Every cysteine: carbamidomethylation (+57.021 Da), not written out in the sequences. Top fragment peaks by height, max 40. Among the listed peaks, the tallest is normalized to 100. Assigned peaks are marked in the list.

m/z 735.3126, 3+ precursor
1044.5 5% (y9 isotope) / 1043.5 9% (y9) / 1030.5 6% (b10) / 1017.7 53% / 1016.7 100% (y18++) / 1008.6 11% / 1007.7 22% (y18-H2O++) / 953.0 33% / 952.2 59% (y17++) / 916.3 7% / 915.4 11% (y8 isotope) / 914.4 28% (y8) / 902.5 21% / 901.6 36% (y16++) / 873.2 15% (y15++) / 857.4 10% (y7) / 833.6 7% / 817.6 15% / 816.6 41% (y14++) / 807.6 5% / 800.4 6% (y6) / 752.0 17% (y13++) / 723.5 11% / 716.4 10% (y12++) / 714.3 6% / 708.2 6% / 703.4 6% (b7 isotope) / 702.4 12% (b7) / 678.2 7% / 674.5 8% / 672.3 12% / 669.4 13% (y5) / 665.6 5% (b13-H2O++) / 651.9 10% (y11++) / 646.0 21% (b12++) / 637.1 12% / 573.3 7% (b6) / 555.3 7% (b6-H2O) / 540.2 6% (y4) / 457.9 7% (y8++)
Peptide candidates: {"TAETGLEAEKMEGGMEDMM[Oxidation]K": "toss-up, 50%", "TAETGLEAEKMEGGMEDM[Oxidation]MK": "toss-up, 50%"}
Positional isomers that this scan does not fully resolve.
Observed mass: 2202.916 Da

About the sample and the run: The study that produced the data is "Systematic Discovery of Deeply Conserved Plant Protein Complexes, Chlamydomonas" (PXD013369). Sample origin: Chlamydomonas reinhardtii. Native lysis (liquid N2 grinding, freeze-thaw, NP40 buffer, sonication) or CelLytic PN nuclear extraction; SEC (BioSep-SEC-s4000) or mixed-bed ion exchange (PolyWAX-PolyWAX-PolyCAT); trypsin digestion (SP3 or in solution); C18 desalting; 75 min topspeed CID LC-MS/MS on Orbitrap Fusion or Fusion Lumos. Sample conditions: run type: fraction series; strain: UTEX 2337 (cell wall-less); material: whole cells; extract: nuclear extract (CelLytic PN kit); method: size exclusion fractionation (BioSep-SEC-s4000), Orbitrap Fusion; fraction: 27. Protease for the digest: trypsin. Fragment masses are of low resolution, good to about 0.5 m/z.